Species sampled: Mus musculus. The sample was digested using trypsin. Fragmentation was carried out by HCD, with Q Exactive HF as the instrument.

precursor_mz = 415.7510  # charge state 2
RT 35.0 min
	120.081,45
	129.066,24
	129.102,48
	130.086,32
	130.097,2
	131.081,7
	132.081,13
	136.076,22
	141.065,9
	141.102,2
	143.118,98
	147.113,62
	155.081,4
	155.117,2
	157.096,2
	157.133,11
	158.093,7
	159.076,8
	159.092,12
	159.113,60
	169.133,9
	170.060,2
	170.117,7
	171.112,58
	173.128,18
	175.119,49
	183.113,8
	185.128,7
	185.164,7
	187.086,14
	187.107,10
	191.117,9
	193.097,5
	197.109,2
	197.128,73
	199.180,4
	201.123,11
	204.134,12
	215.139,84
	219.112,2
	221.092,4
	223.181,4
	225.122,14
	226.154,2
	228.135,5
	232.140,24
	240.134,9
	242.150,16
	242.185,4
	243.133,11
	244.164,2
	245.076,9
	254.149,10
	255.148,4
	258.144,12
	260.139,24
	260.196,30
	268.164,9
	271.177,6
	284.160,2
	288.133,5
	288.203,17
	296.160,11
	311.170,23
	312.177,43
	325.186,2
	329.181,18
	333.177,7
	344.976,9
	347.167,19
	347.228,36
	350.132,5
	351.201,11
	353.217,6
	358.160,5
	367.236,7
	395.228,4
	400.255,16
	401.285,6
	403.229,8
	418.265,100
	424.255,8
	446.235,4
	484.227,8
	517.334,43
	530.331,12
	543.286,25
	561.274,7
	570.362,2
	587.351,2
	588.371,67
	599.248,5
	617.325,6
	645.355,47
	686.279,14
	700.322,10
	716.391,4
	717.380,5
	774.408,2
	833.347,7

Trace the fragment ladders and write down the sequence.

The neutral mass is 829.487 Da for the 2+ precursor at m/z 415.7510.

The y series goes from the C-terminus, and its starting value is water plus a proton (19.018):
y1 147.113: +128.095 = K
y2 260.196: +113.083 = L/I
y3 347.228: +87.032 = S
y4 418.265: +71.037 = A
y5 517.334: +99.069 = V
y6 588.371: +71.037 = A
The whole peptide (MH+) lies 242.12 above the last y ion, matching a gap, perhaps E + L/I, or K + N

The steps fix [242.12 Da]AVASLK, where a mass stands for residues that they leave open. L stands for leucine or isoleucine, which have the same mass.

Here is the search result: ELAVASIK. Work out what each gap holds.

242.12: EL, 242.127 by calculation
Total: 829.491 Da calculated, 829.487 Da from the precursor.

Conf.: 99%
Marked peaks: 129.102 -> y1-H2O, 130.086 -> y1-NH3, 147.113 -> y1, 201.123 -> y4-NH3^2, 215.139 -> a2, 225.122 -> b2-H2O, 240.134 -> int VAS-H2O, 242.150 -> int AVA, 242.185 -> y2-H2O, 243.133 -> b2, 258.144 -> int VAS, 260.196 -> y2, 296.160 -> b3-H2O, 329.181 -> int AVAS, 347.228 -> y3, 395.228 -> b4-H2O, 400.255 -> y4-H2O, 418.265 -> y4, 517.334 -> y5, 570.362 -> y6-H2O, 588.371 -> y6